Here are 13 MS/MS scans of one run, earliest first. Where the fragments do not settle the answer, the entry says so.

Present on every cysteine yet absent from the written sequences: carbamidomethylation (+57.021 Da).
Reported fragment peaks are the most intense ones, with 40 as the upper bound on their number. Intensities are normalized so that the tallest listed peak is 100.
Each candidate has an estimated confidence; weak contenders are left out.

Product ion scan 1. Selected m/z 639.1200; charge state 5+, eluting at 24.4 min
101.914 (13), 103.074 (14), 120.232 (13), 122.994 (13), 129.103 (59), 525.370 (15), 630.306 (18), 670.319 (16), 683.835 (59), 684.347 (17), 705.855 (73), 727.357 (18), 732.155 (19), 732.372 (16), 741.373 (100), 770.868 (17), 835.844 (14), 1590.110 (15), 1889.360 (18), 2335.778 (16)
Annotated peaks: 683.835 is y13^2, 727.357 is y14^2 +S, 770.868 is y15^2 +S, 705.855 is b15^2, 741.373 is b16^2 +A, 129.103 is y1-H2O, 732.372 is b16-H2O^2
Matches: {"TAAKGEAAAERPGEAAVASSPSKANGQEN[Deamidated]GHVK": 0.30, "TAAKGEAAAERPGEAAVASSPSKAN[Deamidated]GQENGHVK": 0.20}
The site of the modification is ambiguous.

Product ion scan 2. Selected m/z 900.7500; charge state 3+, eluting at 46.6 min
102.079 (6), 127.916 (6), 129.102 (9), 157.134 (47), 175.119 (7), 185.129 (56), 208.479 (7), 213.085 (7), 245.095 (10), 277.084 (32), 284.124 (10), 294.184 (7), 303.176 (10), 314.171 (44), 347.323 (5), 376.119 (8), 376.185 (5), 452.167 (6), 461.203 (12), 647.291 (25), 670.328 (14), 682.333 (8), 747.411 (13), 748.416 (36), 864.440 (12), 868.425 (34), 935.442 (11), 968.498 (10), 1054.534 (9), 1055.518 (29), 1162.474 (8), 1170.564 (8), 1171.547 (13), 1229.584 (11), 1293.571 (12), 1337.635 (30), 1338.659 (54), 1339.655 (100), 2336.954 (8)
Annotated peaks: 294.184 is y2 +FK, 935.442 is y8, 185.129 is b2 +AL, 314.171 is b3 +E, 1293.571 is b11, 647.291 is b11^2, 129.102 is y1-H2O, 1162.474 is b10-H2O, 157.134 is a2
Matches: {"ALENDPDCKHLIPM[Oxidation]NPNDDSLFK at M+1": 0.35, "ALEN[Deamidated]DPDCKHLIPM[Oxidation]NPNDDSLFK": 0.20}
Deamidation and a 13C precursor both add about 1 Da.

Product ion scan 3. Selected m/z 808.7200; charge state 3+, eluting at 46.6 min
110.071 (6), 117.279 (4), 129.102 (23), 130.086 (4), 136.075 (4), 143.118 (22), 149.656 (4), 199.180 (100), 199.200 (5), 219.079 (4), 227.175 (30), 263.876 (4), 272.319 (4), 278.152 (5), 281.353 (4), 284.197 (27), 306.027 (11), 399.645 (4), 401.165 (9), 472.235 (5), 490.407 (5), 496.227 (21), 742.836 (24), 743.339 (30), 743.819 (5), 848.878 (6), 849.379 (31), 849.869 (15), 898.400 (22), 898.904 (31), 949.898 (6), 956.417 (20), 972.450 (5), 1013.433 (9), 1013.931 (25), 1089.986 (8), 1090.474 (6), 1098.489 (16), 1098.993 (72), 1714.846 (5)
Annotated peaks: 278.152 is y2 +MK, 496.227 is y4 +SM, 742.836 is y13^2, 848.878 is y15^2 +PD, 898.400 is y16^2 +V, 1013.433 is y18^2 +DD, 1098.489 is y20^2 +GI, 227.175 is b2 +LI, 284.197 is b3 +G, 129.102 is y1-H2O, 130.086 is y1-NH3, 1089.986 is y20-NH3^2, 199.180 is a2, 219.079 is internal MS, 401.165 is internal GIDD, 743.339 is y13^2 13C, 849.379 is y15^2 13C, 898.904 is y16^2 13C, 1013.931 is y18^2 13C, 1098.993 is y20^2 13C
Matches: {"LIGIDDVPDARGDKMSQDSMMK at M+2": 0.65, "LIGIDDVPDARGDKMSQ[Deamidated]DSMMK at M+1": 0.25}
Deamidation and a 13C precursor both add about 1 Da.

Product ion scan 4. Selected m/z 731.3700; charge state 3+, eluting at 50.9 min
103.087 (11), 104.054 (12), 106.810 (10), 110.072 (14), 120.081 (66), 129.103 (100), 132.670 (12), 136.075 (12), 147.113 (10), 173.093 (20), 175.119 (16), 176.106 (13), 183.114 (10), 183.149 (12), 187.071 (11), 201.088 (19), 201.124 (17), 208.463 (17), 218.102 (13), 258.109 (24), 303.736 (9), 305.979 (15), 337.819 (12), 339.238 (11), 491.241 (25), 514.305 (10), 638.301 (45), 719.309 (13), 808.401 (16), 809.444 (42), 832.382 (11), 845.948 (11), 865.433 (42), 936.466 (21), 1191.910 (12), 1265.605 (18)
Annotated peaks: 175.119 is y1 +R, 491.241 is y4 +AMN, 638.301 is y5 +F, 808.401 is y7 +GL, 865.433 is y8 +G, 936.466 is y9 +A, 1265.605 is y12 +PTM, 845.948 is y16^2, 201.088 is b2 +AE, 258.109 is b3 +G, 173.093 is a2, 187.071 is internal EG, 339.238 is internal PIK, 104.054 is imm M, 120.081 is imm F
Matches: {"AEGATAPIKSPTMAGGLFAMNR at M+1": 0.90}
Cleavages seen: 10 of 21 | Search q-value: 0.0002 | Residues whose order the peaks leave open: A1-E2, A4-A6, P7-S10, P11-M13, G16-L17, A19-N21

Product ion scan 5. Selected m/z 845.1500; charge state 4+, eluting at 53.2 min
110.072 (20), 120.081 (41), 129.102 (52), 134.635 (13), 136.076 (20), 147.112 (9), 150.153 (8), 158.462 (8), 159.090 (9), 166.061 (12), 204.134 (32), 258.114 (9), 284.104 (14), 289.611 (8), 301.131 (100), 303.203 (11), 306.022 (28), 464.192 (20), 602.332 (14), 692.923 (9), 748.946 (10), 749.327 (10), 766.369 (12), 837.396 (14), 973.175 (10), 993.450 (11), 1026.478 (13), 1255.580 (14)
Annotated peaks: 147.112 is y1 +K, 204.134 is y2 +G, 303.203 is y3 +V, 766.369 is y20^3, 301.131 is b2 +YH, 464.192 is b3 +Y, 129.102 is y1-H2O, 110.072 is imm H, 120.081 is imm F, 136.076 is imm Y
Matches: {"YHYVGTFPDGQKFDSSYDRDSTFNVFVGK at M+1": 0.30, "YHYVGTFPDGQKFDSSYDRDSTFN[Deamidated]VFVGK": 0.25, "YHYVGTFPDGQ[Deamidated]KFDSSYDRDSTFNVFVGK": 0.05}
Deamidation and a 13C precursor both add about 1 Da.

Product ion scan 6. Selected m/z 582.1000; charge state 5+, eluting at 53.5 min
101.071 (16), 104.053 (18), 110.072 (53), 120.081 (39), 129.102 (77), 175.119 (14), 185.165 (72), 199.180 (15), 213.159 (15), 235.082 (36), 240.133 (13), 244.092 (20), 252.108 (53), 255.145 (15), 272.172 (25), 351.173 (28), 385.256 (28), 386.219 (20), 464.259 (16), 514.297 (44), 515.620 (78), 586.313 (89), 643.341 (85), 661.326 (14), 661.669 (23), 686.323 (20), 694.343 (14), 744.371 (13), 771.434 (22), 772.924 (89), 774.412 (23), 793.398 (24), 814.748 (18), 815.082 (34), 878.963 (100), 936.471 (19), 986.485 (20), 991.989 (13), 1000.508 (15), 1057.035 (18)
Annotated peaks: 175.119 is y1 +R, 272.172 is y2 +P, 385.256 is y3 +L, 514.297 is y4 +E, 643.341 is y5 +E, 771.434 is y6 +K, 386.219 is y6^2, 772.924 is y12^2, 515.620 is y12^3, 878.963 is y14^2 +PD, 586.313 is y14^3, 936.471 is y15^2 +D, 1000.508 is y16^2 +Q, 1057.035 is y17^2 +L, 814.748 is y20^3 +PTM, 213.159 is b2 +IV, 464.259 is b4 +NH, 793.398 is b7 +PTM, 255.145 is y2-NH3, 991.989 is y16-NH3^2, 185.165 is a2, 244.092 is internal QD, 252.108 is internal NH, 744.371 is internal PDVREF, 101.071 is imm Q, 104.053 is imm M, 110.072 is imm H, 120.081 is imm F, 815.082 is y20^3 13C
Matches: {"IVNHPTMLQDPDVREFLEKEELPR at M+1": 0.85}
Cleavages seen: 13 of 23 | Residues whose order the peaks leave open: I1-V2, N3-H4, P5-M7, P11-D12, V13-E18

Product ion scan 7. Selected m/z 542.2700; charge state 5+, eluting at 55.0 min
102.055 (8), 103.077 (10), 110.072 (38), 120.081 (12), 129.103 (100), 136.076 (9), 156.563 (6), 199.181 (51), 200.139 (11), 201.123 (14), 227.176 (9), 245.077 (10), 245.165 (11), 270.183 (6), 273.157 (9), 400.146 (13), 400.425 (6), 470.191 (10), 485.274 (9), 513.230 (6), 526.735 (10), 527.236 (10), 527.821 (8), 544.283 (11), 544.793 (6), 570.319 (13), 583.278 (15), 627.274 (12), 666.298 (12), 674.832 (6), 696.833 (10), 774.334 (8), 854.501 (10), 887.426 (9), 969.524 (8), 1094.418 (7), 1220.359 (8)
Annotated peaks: 400.146 is y3 +HED, 513.230 is y4 +I, 627.274 is y5 +N, 887.426 is y7 +LF, 227.176 is b2 +II, 583.278 is b10^2, 245.077 is y2-H2O, 199.181 is a2, 102.055 is imm E, 110.072 is imm H, 120.081 is imm F
Matches: {"IIKDGEQHEDLN[Deamidated]EVAKLFNIHED": 0.50, "IIKDGEQHEDLNEVAKLFNIHED at M+1": 0.40}
Deamidation and a 13C precursor both add about 1 Da.

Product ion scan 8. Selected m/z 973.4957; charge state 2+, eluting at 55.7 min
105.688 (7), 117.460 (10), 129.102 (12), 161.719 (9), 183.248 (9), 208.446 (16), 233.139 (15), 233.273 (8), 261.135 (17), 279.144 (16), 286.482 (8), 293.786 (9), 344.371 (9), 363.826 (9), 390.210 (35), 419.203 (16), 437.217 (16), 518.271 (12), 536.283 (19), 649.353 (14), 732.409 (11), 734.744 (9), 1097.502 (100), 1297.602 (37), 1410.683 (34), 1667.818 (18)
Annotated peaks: 390.210 is y3 +SQR, 1097.502 is y9, 1297.602 is y11 +TV, 1410.683 is y12 +I, 1667.818 is y15 +SAV, 279.144 is b2 +[Acetyl]-VH, 437.217 is b4 +SA, 536.283 is b5 +V, 261.135 is b2-H2O, 419.203 is b4-H2O, 518.271 is b5-H2O, 732.409 is b7-H2O
Matches: {"[Acetyl]-VHSAVITVPAYFNDSQR": 0.35}

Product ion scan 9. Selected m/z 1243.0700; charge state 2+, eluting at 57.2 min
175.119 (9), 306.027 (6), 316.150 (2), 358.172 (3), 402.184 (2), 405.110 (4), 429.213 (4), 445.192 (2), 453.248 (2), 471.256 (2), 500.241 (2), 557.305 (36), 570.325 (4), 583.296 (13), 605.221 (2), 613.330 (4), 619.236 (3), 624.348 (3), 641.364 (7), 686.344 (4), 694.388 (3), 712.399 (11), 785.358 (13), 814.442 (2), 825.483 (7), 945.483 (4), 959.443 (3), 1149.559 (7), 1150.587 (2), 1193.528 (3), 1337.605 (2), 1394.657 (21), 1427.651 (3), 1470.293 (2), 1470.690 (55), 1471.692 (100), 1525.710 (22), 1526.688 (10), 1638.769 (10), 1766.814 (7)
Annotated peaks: 175.119 is y1 +R, 557.305 is y5, 686.344 is y6 +E, 814.442 is y7 +K, 945.483 is y8 +M, 1149.559 is y10 +GF, 1394.657 is y13 +GGM, 1525.710 is y14 +M, 1638.769 is y15 +I, 1766.814 is y16 +Q, 316.150 is b3 +VTD, 445.192 is b4 +E, 605.221 is b5 +C, 959.443 is b8 +IQI, 405.110 is internal DEC
Matches: {"VTDECIQIMGGMGFMKEPGVER at M+1": 0.98}
Cleavages seen: 13 of 21 | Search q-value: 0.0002 | Residues whose order the peaks leave open: V1-D3, G10-M12, G13-F14, P18-E21

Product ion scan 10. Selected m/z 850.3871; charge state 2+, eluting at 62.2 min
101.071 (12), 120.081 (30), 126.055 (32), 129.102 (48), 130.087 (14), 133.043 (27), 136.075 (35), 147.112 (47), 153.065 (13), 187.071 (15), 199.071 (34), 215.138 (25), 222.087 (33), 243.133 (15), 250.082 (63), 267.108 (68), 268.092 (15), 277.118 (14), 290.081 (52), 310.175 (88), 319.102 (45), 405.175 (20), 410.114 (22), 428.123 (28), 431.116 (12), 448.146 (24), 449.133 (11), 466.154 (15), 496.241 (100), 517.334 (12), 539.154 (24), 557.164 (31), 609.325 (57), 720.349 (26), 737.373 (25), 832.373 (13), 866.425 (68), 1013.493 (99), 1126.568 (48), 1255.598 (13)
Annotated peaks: none
Matches: unassigned

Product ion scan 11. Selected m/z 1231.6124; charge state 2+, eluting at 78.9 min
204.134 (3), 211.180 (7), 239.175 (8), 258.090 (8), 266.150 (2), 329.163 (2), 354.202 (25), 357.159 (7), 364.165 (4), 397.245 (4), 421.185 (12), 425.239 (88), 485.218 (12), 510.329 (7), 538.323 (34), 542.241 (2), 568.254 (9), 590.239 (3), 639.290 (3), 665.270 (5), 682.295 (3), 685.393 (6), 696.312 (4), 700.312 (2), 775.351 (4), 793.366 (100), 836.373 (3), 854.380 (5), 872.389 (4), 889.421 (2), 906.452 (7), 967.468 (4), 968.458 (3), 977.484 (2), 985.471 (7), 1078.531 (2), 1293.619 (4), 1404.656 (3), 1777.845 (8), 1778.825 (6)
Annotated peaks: 204.134 is y2 +GK, 364.165 is y3 +C, 421.185 is y4 +G, 568.254 is y5 +F, 639.290 is y6 +A, 696.312 is y7 +G, 793.366 is y8 +P, 906.452 is y9 +I, 977.484 is y10 +A, 1078.531 is y11 +T, 1293.619 is y14 +GGT, 1777.845 is y18, 889.421 is y18^2, 239.175 is b2 +[Delta:H(2)C(2)]-VL, 354.202 is b3 +D, 425.239 is b4 +A, 538.323 is b5 +L, 685.393 is b6 +F, 1404.656 is y15-NH3, 211.180 is a2, 397.245 is a4, 510.329 is a5, 258.090 is internal PC, 357.159 is internal PCV, 485.218 is internal PCVQ, 542.241 is internal PCVQG, 590.239 is internal PGAFGC
Matches: {"[Delta:H(2)C(2)]-VLDALFPCVQGGTTAIPGAFGCGK": 0.90}
Cleavages seen: 16 of 23 | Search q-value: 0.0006 | Residues whose order the peaks leave open: V1-L2, P7-Q10, G11-T13, G23-K24

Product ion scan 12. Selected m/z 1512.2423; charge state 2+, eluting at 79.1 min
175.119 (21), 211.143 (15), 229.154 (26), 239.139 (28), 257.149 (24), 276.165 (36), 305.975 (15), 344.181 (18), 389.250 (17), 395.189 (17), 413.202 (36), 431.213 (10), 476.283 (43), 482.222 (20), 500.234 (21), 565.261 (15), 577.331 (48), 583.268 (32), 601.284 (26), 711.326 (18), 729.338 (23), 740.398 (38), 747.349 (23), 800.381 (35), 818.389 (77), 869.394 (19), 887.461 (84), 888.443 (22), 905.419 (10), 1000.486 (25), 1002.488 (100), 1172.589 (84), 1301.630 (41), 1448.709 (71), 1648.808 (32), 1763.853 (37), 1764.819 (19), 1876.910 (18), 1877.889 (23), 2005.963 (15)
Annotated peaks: 175.119 is y1 +R, 276.165 is y2 +T, 389.250 is y3 +I, 476.283 is y4 +S, 577.331 is y5 +T, 740.398 is y6 +Y, 887.461 is y7 +F, 1002.488 is y8 +D, 1172.589 is y10 +GI, 1301.630 is y11 +E, 1448.709 is y12 +F, 1648.808 is y14 +SL, 1763.853 is y15 +D, 1876.910 is y16 +I, 2005.963 is y17 +E, 257.149 is b2 +[Acetyl]-TL, 344.181 is b3 +S, 431.213 is b4 +S, 747.349 is b7 +STQ, 818.389 is b8 +A, 905.419 is b9 +S, 239.139 is b2-H2O, 413.202 is b4-H2O, 500.234 is b5-H2O, 601.284 is b6-H2O, 729.338 is b7-H2O, 800.381 is b8-H2O, 1000.486 is b10-H2O, 229.154 is a2
Matches: {"[Acetyl]-TLSSSTQASLEIDSLFEGIDFYTSITR": 0.90}
Cleavages seen: 21 of 26 | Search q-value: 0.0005 | Residues whose order the peaks leave open: T1-L2, S5-Q7, S14-L15, G18-I19

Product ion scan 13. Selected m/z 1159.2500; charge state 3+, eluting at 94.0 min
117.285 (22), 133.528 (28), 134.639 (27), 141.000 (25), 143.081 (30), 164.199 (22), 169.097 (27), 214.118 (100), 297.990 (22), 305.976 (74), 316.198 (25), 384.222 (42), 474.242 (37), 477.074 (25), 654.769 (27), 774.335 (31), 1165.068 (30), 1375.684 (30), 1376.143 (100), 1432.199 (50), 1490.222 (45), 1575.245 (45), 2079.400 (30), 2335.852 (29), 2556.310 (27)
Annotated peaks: 474.242 is y4, 774.335 is y7 +AND, 1165.068 is y21^2, 1376.143 is y25^2, 1490.222 is y27^2 +DL, 1575.245 is y29^2 +GI, 143.081 is b2 +AA, 214.118 is b3 +A, 384.222 is b5 +IG
Matches: {"AAAIGIDLGTTYSCVGVFQ[Deamidated]HGKVEIIANDQGNR": 0.60, "AAAIGIDLGTTYSCVGVFQHGKVEIIAN[Deamidated]DQGNR": 0.10}
The site of the modification is ambiguous.

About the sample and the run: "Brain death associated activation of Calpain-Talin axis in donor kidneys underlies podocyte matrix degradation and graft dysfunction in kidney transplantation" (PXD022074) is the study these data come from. The sample analysed here came from Homo sapiens. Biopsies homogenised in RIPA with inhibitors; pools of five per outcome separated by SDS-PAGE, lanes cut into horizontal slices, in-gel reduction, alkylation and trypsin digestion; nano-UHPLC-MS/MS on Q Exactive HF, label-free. Conditions of this sample: run type: fraction series; material: kidney cortex biopsy, pooled; fraction: gel slice 11. The proteins had been digested by trypsin. Tandem mass spectra were obtained on Q Exactive HF.